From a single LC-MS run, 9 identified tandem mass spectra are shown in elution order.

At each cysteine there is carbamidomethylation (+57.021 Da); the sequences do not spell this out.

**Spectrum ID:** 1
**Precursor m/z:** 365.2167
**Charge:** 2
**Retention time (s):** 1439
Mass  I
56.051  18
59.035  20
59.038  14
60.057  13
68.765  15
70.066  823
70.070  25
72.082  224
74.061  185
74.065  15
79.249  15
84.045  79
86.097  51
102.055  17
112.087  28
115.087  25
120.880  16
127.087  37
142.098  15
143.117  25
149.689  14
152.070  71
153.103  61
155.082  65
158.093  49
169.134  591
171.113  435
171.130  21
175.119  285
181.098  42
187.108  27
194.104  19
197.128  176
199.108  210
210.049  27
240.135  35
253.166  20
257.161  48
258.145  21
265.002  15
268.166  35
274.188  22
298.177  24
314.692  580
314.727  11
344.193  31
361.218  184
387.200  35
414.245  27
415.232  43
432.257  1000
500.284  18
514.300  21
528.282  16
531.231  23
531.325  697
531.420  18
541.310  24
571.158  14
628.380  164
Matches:
#1 TPVASVR | confident
Chemical formula: C31H56N10O10; Calculated monoisotopic mass: 728.4181 Da; Bonds covered: 6 of 6; Species: Caenorhabditis elegans
Fragment ions:
70.066 → imm P
72.082 → imm V
74.061 → a1
112.087 → imm R-NH3
158.093 → y1-NH3
169.134 → internal-PV-CO
171.113 → a2
175.119 → y1
181.098 → b2-H2O
187.108 → internal-SV
197.128 → internal-PV
199.108 → b2
240.135 → internal-VAS-H2O
257.161 → y2-NH3
258.145 → internal-VAS
268.166 → internal-PVA
274.188 → y2
298.177 → b3
314.692 → y6++
344.193 → y3-NH3
361.218 → y3
414.245 → y4-H2O
415.232 → y4-NH3
432.257 → y4
514.300 → y5-NH3
531.325 → y5
628.380 → y6

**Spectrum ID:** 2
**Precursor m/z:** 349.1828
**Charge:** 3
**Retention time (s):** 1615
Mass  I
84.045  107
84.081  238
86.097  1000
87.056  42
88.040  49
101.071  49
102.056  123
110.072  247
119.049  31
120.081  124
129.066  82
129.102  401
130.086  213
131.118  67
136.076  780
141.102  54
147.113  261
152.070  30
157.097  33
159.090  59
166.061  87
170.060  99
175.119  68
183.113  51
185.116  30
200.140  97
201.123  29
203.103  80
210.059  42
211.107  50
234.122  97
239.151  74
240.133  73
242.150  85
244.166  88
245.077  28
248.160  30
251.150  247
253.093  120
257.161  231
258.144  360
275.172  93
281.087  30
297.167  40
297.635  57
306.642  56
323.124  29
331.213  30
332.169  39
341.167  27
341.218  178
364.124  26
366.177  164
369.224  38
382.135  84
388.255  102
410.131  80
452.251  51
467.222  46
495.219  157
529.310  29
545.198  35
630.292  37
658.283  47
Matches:
#1 IHDEYIQK | confident
Chemical formula: C47H72N12O15; Calculated monoisotopic mass: 1044.5240 Da; Bonds covered: 6 of 7; Species: Caenorhabditis elegans
Fragment ions:
84.045 → imm E-H2O
84.081 → imm K-NH3
86.097 → imm L/I
88.040 → imm D
101.071 → imm Q
102.056 → imm E
110.072 → imm H
129.102 → y1-H2O
130.086 → y1-NH3
136.076 → imm Y
147.113 → y1
242.150 → internal-IQ
245.077 → internal-DE
251.150 → b2
253.093 → internal-HD
257.161 → y2-H2O
258.144 → y2-NH3
275.172 → y2
332.169 → y5-NH3++
364.124 → internal-HDE-H2O
366.177 → b3
382.135 → internal-HDE
388.255 → y3
467.222 → a4
495.219 → b4
545.198 → internal-HDEY
630.292 → a5
658.283 → b5

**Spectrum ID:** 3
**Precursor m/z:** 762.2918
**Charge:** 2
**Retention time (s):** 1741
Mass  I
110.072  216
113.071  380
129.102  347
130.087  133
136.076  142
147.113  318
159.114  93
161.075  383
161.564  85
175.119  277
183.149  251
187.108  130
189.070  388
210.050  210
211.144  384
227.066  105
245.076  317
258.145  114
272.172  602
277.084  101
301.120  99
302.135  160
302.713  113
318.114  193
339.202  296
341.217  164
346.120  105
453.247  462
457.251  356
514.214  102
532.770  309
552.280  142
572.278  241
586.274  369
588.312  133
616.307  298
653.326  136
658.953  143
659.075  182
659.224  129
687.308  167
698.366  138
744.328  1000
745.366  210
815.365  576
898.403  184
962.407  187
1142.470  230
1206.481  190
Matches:
#1 GMEDEM[+15.9949]AGDDGQPR | confident
Chemical formula: C57H90N18O27S2; Calculated monoisotopic mass: 1522.5664 Da; Bonds covered: 10 of 13; Species: Caenorhabditis elegans
Fragment ions:
161.075 → a2
175.119 → y1
189.070 → b2
272.172 → y2
318.114 → b3
457.251 → y4
572.278 → y5
687.308 → y6
744.328 → y7
815.365 → y8
898.403 → y9-CH4SO
962.407 → y9
1142.470 → y11-CH4SO
1206.481 → y11

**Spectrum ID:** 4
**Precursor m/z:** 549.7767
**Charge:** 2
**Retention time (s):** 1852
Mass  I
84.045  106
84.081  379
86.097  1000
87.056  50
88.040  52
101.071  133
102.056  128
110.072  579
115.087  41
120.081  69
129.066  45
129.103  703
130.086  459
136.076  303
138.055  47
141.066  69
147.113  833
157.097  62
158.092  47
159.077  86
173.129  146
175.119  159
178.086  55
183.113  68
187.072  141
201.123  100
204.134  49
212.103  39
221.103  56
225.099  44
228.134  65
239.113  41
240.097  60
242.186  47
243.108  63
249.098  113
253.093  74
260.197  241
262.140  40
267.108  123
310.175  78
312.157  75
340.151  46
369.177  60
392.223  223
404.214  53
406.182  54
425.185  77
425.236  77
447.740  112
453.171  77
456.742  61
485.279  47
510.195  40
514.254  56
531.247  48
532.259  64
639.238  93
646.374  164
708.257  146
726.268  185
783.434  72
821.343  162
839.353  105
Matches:
#1 ADEHGESILK | confident
Chemical formula: C46H75N13O18; Calculated monoisotopic mass: 1097.5353 Da; Bonds covered: 9 of 9; Species: Caenorhabditis elegans
Fragment ions:
84.045 → imm E-H2O
84.081 → imm K-NH3
86.097 → imm L/I
88.040 → imm D
102.056 → imm E
110.072 → imm H
129.103 → y1-H2O
130.086 → y1-NH3
147.113 → y1
159.077 → a2
173.129 → internal-SI-CO
183.113 → internal-SI-H2O
187.072 → b2
201.123 → internal-SI
239.113 → internal-EH-CO
242.186 → y2-H2O
249.098 → internal-EH-H2O
260.197 → y2
267.108 → internal-EH
392.223 → y7++
447.740 → y8-H2O++
453.171 → b4
456.742 → y8++
510.195 → b5
514.254 → y9++
639.238 → b6
646.374 → y6
708.257 → b7-H2O
726.268 → b7
783.434 → y7
821.343 → b8-H2O
839.353 → b8

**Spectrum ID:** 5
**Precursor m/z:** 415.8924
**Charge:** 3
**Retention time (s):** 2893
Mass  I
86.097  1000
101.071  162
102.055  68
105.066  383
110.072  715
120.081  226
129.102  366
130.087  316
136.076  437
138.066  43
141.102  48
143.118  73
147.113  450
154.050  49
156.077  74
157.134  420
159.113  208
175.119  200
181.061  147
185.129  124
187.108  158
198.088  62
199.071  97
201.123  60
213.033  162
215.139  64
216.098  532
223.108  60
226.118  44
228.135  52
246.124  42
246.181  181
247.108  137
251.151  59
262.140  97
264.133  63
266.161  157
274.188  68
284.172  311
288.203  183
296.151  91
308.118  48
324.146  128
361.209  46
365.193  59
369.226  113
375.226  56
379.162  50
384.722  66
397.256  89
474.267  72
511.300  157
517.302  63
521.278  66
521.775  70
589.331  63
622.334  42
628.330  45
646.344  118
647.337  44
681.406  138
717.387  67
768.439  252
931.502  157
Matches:
#1 VSQYSGINLHK | confident
Chemical formula: C55H88N16O17; Calculated monoisotopic mass: 1244.6513 Da; Bonds covered: 8 of 10; Species: Caenorhabditis elegans
Fragment ions:
86.097 → imm L/I
101.071 → imm Q
110.072 → imm H
129.102 → y1-H2O
130.087 → y1-NH3
136.076 → imm Y
147.113 → y1
159.113 → a2
187.108 → b2
198.088 → internal-SQ-H2O
216.098 → internal-SQ
228.135 → internal-IN
251.151 → internal-LH
266.161 → y2-H2O
284.172 → y2
365.193 → internal-NLH
379.162 → internal-SQY
384.722 → y7++
397.256 → y3
511.300 → y4
521.278 → y9-H2O++
521.775 → y9-NH3++
681.406 → y6
768.439 → y7
931.502 → y8

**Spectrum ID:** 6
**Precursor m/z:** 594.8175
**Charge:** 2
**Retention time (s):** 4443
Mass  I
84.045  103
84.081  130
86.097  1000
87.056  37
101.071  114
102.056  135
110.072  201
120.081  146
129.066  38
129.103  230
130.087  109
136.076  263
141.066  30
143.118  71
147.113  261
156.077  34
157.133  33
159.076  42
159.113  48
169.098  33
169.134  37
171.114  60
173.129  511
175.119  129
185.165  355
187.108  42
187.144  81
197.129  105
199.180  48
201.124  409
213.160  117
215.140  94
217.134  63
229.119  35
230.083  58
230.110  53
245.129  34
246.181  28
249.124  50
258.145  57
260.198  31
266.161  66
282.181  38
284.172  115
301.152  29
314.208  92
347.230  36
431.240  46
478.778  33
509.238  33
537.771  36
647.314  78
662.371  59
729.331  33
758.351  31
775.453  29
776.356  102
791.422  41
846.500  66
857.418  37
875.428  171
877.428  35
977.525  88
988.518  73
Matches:
#1 SLIVESEFHK | confident
Chemical formula: C54H85N13O17; Calculated monoisotopic mass: 1187.6186 Da; Bonds covered: 7 of 9; Species: Caenorhabditis elegans
Fragment ions:
84.045 → imm E-H2O
84.081 → imm K-NH3
86.097 → imm L/I
102.056 → imm E
110.072 → imm H
120.081 → imm F
129.103 → y1-H2O
130.087 → y1-NH3
147.113 → y1
173.129 → a2
185.165 → internal-IV-CO
201.124 → b2
213.160 → internal-IV
229.119 → internal-VE
266.161 → y2-H2O
284.172 → y2
314.208 → b3
431.240 → y3
647.314 → y5
758.351 → y6-H2O
776.356 → y6
857.418 → y7-H2O
875.428 → y7
988.518 → y8

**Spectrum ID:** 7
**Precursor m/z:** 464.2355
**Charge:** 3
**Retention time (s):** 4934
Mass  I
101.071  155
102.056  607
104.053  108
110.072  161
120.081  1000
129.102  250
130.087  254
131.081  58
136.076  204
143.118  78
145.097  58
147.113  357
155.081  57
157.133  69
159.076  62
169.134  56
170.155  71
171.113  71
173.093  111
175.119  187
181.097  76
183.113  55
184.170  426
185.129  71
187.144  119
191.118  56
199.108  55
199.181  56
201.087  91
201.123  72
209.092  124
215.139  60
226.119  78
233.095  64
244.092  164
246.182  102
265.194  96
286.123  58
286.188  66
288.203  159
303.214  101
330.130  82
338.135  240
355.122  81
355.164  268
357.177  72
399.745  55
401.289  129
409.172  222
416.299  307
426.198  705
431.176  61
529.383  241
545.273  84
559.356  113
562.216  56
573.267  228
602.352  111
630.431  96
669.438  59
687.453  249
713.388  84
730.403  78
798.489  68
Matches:
#1 MTAEEVQDQIVK | probable
Chemical formula: C58H99N15O22S; Calculated monoisotopic mass: 1389.6810 Da; Bonds covered: 6 of 11; Species: Caenorhabditis elegans
Fragment ions:
101.071 → imm Q
102.056 → imm E
104.053 → imm M
129.102 → y1-H2O
130.087 → y1-NH3
147.113 → y1
233.095 → b2
246.182 → y2
286.123 → b3-H2O
562.216 → b5
602.352 → y5
713.388 → y6-NH3
730.403 → y6

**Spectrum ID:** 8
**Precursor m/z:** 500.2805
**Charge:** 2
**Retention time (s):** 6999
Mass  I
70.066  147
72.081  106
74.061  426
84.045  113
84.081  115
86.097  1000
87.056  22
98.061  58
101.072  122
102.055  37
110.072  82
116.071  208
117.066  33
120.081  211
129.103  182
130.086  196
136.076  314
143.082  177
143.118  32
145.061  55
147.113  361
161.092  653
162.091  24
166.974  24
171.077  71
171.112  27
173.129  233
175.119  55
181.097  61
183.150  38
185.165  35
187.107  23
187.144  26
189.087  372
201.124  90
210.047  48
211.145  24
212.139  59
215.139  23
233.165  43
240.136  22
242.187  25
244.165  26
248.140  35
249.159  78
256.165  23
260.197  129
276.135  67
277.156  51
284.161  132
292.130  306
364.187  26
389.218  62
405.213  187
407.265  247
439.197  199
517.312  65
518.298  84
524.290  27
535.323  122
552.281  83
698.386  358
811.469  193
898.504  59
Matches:
#1 TSLYQFLK | confident
Chemical formula: C48H74N10O13; Calculated monoisotopic mass: 998.5437 Da; Bonds covered: 7 of 7; Species: Caenorhabditis elegans
Fragment ions:
74.061 → a1
84.045 → imm Q-NH3
84.081 → imm K-NH3
86.097 → imm L/I
101.072 → imm Q
120.081 → imm F
129.103 → y1-H2O
130.086 → y1-NH3
136.076 → imm Y
147.113 → y1
161.092 → a2
171.077 → b2-H2O
173.129 → internal-SL-CO
189.087 → b2
201.124 → internal-SL
242.187 → y2-H2O
248.140 → internal-QF-CO
249.159 → internal-LY-CO
260.197 → y2
276.135 → internal-QF
277.156 → internal-LY
284.161 → b3-H2O
292.130 → internal-YQ
364.187 → internal-SLY
389.218 → internal-QFL
405.213 → internal-LYQ
407.265 → y3
439.197 → internal-YQF
517.312 → y4-H2O
518.298 → y4-NH3
535.323 → y4
552.281 → internal-LYQF
698.386 → y5
811.469 → y6
898.504 → y7

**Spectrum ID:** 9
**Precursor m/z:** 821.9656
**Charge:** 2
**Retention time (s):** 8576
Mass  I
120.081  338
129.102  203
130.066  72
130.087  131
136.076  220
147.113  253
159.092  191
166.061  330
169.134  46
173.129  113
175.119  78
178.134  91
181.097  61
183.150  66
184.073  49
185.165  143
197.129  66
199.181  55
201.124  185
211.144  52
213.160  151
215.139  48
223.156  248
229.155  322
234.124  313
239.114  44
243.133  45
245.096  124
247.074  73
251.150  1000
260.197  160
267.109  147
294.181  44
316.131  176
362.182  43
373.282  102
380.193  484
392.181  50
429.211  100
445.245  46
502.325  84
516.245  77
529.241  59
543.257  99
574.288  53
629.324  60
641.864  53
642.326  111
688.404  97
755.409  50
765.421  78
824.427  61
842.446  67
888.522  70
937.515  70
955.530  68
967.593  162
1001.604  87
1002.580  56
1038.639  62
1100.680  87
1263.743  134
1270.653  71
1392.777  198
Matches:
#1 LHEYVLSLWEILK | confident
Chemical formula: C80H123N17O20; Calculated monoisotopic mass: 1641.9130 Da; Bonds covered: 12 of 12; Species: Caenorhabditis elegans
Fragment ions:
129.102 → y1-H2O
130.087 → y1-NH3
136.076 → imm Y
147.113 → y1
159.092 → imm W
173.129 → internal-LS-CO
185.165 → internal-VL-CO
201.124 → internal-LS
213.160 → internal-VL
215.139 → internal-EI-CO
223.156 → a2
239.114 → internal-HE-CO
243.133 → internal-EI
251.150 → b2
260.197 → y2
267.109 → internal-HE
316.131 → internal-WE
362.182 → b3-H2O
373.282 → y3
380.193 → b3
392.181 → internal-EYV
502.325 → y4
516.245 → internal-SLWE
529.241 → internal-HEYV
543.257 → b4
642.326 → b5
688.404 → y5
755.409 → b6
765.421 → y12++
824.427 → b7-H2O
842.446 → b7
888.522 → y7
937.515 → b8-H2O
955.530 → b8
1001.604 → y8
1100.680 → y9
1263.743 → y10
1270.653 → b10
1392.777 → y11

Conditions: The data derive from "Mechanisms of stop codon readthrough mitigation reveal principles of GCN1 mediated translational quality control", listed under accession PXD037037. Species in the dataset: Caenorhabditis elegans and Homo sapiens. The study examines how metazoan cells clear proteins made by stop codon readthrough into the 3′UTR, involving the BAG6 chaperone complex and the ribosome collision sensor GCN1. Proteomics covers affinity pull-downs (GFP-Trap interactome and mRNA pull-down of a YFP reporter) from C. elegans and samples from human HEK293 cells. Cleavage enzyme: trypsin. Mass spectrometer: Q Exactive HF. Fragmentation method: HCD.